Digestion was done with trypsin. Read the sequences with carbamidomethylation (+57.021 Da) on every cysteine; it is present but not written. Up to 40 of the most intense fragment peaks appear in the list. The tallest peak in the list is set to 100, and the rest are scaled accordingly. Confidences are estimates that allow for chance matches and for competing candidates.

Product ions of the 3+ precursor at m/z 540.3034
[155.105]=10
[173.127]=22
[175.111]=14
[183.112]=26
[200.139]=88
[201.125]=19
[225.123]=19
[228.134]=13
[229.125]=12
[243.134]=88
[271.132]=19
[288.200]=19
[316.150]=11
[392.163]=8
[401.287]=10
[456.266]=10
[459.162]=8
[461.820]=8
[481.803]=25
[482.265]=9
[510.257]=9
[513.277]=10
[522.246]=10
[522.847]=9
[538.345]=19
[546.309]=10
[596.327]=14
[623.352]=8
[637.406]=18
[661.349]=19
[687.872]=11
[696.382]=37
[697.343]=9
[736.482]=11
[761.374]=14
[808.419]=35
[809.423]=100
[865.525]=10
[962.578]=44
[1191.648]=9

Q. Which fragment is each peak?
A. y2 288.20; y3 401.29; y4 538.35; y6 736.48; y7 865.53; y8 962.58; y10 1191.65; y10(2+) 596.33; y12(2+) 696.38; b2 228.13; y12-17(2+) 687.87; a2 200.14; int. SLD 316.15

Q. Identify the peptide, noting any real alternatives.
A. NISLDNPEVVHLLR
Reliability: firm